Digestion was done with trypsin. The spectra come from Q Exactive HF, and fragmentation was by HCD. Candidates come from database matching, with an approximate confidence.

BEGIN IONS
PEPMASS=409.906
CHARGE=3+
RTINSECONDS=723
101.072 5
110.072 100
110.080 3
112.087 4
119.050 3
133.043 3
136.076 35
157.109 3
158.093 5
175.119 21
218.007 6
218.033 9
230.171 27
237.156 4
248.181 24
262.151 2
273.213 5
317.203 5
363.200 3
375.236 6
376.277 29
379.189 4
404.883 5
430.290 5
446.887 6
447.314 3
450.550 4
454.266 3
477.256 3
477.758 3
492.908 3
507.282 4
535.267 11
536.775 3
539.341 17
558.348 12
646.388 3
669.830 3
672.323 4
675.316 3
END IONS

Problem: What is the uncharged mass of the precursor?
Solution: 1226.696 Da, where the mass equals 3 times (m/z − 1.00728).

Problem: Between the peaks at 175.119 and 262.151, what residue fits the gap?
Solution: The gap equals 87.032 and corresponds to serine (S), which has a residue mass of 87.032.

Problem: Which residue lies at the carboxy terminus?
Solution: Arginine, symbol R.

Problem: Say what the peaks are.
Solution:
mz,ion
175.12,y1+ +R
262.15,y2+ +S
363.20,y3+ +T
646.39,y6+ +GLI
317.20,b1+ +(tmt)-S
454.27,b2+ +H
157.11,y1-H2O+
158.09,y1-NH3+
101.07,Imm-Q
110.07,Imm-H
112.09,Imm-R-NH3
230.17,cleaved tag

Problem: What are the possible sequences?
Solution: (tmt)-SHQGLITSR
Confidence: near certain

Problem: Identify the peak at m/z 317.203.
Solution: m/z 317.203 represents b1+, namely the first residue (S), charge 1+.

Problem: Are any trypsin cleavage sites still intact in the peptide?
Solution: It has none.

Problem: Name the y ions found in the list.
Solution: y1, y2, y3 and y6.